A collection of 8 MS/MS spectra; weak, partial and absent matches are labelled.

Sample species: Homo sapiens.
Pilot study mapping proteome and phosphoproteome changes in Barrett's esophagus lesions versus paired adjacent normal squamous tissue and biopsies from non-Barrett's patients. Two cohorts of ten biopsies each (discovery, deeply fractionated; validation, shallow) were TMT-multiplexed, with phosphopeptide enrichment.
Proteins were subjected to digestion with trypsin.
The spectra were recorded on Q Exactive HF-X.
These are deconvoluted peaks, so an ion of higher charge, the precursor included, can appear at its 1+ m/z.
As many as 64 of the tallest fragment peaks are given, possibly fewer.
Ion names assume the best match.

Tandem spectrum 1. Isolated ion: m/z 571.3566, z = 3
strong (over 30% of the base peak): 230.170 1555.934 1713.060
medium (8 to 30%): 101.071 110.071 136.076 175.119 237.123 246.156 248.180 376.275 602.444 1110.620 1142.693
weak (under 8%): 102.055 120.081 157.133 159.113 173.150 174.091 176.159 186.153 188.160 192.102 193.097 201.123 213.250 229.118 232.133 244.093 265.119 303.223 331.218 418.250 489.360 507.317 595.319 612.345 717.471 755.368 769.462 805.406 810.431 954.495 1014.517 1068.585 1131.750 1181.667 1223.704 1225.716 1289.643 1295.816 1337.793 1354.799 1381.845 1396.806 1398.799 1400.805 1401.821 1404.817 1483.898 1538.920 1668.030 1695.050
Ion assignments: 376.275 [y(1)+ +K[+229.1629]], 489.360 [y(2)+ +I], 602.444 [y(3)+ +L], 717.471 [y(4)+ +D], 1131.750 [y(6)+ +GK[+229.1629]], 1381.845 [y(8)+ +SY], 331.218 [b(1)+ +[+229.1629]-T], 418.250 [b(2)+ +S], 1110.620 [b(6)+], 1223.704 [b(7)+ +L], 303.223 [a(1)+], 136.076 [Imm-Y], 230.170 [cleaved tag]
Proposed peptide: [+229.1629]-TSYGK[+229.1629]DLIK[+229.1629]
Confidence: 99%

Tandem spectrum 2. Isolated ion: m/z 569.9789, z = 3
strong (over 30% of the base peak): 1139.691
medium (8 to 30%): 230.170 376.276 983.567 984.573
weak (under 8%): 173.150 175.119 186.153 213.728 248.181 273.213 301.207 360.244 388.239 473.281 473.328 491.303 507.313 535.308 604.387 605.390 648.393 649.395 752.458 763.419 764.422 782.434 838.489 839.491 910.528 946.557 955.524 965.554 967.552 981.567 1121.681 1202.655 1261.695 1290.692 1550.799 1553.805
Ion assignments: 175.119 [y(1)+ +R], 473.281 [b(4)++], 1202.655 [b(7)+ +AEG], 230.170 [cleaved tag]
Proposed peptide: [+229.1629]-K[+229.1629]GWDAEGSPFR
Confidence: 90%

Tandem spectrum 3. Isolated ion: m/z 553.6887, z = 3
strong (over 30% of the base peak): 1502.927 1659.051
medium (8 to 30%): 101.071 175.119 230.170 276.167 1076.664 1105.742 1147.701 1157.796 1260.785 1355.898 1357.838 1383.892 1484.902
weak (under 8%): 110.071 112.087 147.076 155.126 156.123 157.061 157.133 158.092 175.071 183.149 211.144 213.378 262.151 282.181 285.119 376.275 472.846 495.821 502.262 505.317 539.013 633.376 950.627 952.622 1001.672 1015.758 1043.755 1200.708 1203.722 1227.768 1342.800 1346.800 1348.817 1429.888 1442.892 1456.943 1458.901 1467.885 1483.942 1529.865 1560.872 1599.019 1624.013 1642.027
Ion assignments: 175.119 [y(1)+ +R], 276.167 [y(2)+ +T], 502.262 [y(4)+ +PE], 472.846 [b(2)++ +[+229.1629]-K[+229.1629]K[+229.1629]], 1043.755 [b(3)+ +V], 1157.796 [b(4)+ +N], 1383.892 [b(6)+ +PE], 158.092 [y(1)-NH3+], 1015.758 [a(3)+], 1355.898 [a(6)+], 1659.051 [parent+], 112.087 [Imm-R-NH3], 230.170 [cleaved tag]
Proposed peptide: [+229.1629]-K[+229.1629]K[+229.1629]VNPETR
Confidence: 98%

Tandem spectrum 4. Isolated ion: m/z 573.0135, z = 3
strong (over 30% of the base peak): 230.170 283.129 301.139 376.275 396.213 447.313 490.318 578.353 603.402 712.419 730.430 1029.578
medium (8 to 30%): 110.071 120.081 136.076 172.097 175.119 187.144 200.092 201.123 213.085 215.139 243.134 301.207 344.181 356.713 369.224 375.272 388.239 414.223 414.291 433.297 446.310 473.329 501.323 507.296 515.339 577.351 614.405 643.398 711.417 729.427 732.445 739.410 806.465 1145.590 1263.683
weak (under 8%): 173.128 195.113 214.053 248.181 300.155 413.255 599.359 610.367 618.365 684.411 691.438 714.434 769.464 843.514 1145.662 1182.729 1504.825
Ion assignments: 175.119 [y(1)+ +R], 369.224 [y(3)+ +PP], 610.367 [y(5)+ +LQ], 739.410 [y(6)+ +E], 388.239 [b(2)+ +[+229.1629]-SA], 501.323 [b(3)+ +L], 614.405 [b(4)+ +L], 473.329 [a(3)+], 230.170 [cleaved tag]
Proposed peptide: [+229.1629]-SALLPGPLELQPPR
Confidence: 80%

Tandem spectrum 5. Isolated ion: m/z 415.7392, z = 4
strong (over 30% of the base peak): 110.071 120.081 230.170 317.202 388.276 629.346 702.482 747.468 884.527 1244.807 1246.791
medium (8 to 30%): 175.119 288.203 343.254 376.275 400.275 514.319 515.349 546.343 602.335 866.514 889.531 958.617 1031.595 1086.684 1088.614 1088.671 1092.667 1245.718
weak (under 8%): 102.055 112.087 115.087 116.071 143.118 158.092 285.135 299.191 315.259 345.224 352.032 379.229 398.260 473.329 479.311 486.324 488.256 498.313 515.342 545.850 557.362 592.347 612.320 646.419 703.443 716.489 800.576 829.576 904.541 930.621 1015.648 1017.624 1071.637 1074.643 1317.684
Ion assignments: 175.119 [y(1)+ +R], 646.419 [y(3)+ +NK[+229.1629]], 747.468 [y(4)+ +T], 884.527 [y(5)+ +H], 1031.595 [y(6)+ +F], 1317.684 [y(9)+ +GND], 343.254 [b(1)+ +[+229.1629]-L], 400.275 [b(2)+ +G], 514.319 [b(3)+ +N], 629.346 [b(4)+ +D], 158.092 [y(1)-NH3+], 515.349 [y(2)-NH3+], 866.514 [y(5)-H2O+], 612.320 [b(4)-NH3+], 315.259 [a(1)+], 486.324 [a(3)+], 110.071 [Imm-H], 112.087 [Imm-R-NH3], 120.081 [Imm-F], 230.170 [cleaved tag]
Proposed peptide: [+229.1629]-LGNDFHTNK[+229.1629]R
Confidence: 99%

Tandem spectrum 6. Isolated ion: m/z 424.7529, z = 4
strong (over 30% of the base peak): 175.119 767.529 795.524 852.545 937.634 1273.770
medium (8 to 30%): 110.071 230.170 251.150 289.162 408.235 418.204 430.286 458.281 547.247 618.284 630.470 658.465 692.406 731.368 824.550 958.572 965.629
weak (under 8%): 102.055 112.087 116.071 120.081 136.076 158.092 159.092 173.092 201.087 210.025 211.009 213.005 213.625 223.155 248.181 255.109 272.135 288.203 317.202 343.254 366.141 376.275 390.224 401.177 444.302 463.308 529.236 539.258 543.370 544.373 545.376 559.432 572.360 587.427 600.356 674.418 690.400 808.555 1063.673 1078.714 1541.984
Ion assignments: 175.119 [y(1)+ +R], 289.162 [y(2)+ +N], 418.204 [y(3)+ +E], 547.247 [y(4)+ +E], 618.284 [y(5)+ +A], 731.368 [y(6)+ +L], 587.427 [b(1)+ +[+229.1629]-K[+229.1629]], 658.465 [b(2)+ +A], 795.524 [b(3)+ +H], 852.545 [b(4)+ +G], 965.629 [b(5)+ +L], 1078.714 [b(6)+ +L], 158.092 [y(1)-NH3+], 272.135 [y(2)-NH3+], 401.177 [y(3)-NH3+], 529.236 [y(4)-H2O+], 559.432 [a(1)+], 630.470 [a(2)+], 767.529 [a(3)+], 824.550 [a(4)+], 937.634 [a(5)+], 173.092 [int. AE-CO], 201.087 [int. AE], 102.055 [Imm-E], 110.071 [Imm-H], 112.087 [Imm-R-NH3], 230.170 [cleaved tag]
Proposed peptide: [+229.1629]-K[+229.1629]AHGLLAEENR
Confidence: 99%

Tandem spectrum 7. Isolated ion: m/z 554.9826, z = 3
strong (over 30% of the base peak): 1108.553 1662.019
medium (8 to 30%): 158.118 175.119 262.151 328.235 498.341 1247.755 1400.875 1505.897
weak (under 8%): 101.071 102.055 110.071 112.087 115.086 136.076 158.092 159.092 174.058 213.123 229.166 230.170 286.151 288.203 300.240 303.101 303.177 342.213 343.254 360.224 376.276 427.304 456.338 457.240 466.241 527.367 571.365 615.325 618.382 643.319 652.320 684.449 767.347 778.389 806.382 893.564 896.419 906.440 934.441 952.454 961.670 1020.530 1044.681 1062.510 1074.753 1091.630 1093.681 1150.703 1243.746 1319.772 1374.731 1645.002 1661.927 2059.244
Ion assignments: 376.276 [y(1)+ +K[+229.1629]], 893.564 [y(3)+ +C[+57.0215]K[+229.1629]], 1093.681 [y(5)+ +SL], 1150.703 [y(6)+ +G], 1247.755 [y(7)+ +P], 174.058 [b(1)+ +[+42.0106]-M], 303.101 [b(2)+ +E], 102.055 [Imm-E], 230.170 [cleaved tag]
Proposed peptide: [+42.0106]-MEIPGSLC[+57.0215]K[+229.1629]K[+229.1629]
Confidence: 90%

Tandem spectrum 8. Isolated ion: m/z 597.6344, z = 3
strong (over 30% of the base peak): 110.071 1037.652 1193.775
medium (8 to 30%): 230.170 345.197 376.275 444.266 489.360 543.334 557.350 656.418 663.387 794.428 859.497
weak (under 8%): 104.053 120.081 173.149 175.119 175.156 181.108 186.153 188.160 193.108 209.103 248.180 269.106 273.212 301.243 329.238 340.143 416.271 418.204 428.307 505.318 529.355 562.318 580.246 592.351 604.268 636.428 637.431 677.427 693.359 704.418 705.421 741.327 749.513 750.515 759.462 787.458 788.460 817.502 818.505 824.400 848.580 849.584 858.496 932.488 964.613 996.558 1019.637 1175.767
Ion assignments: 175.119 [y(1)+ +R], 418.204 [y(3)+ +QD], 604.268 [y(5)+ +AD], 741.327 [y(6)+ +H], 562.318 [b(3)+ +[+229.1629]-NAF], 693.359 [b(4)+ +M], 824.400 [b(5)+ +M], 104.053 [Imm-M], 110.071 [Imm-H], 120.081 [Imm-F], 230.170 [cleaved tag]
Proposed peptide: [+229.1629]-NAFMMLIHADQDR
Confidence: 90%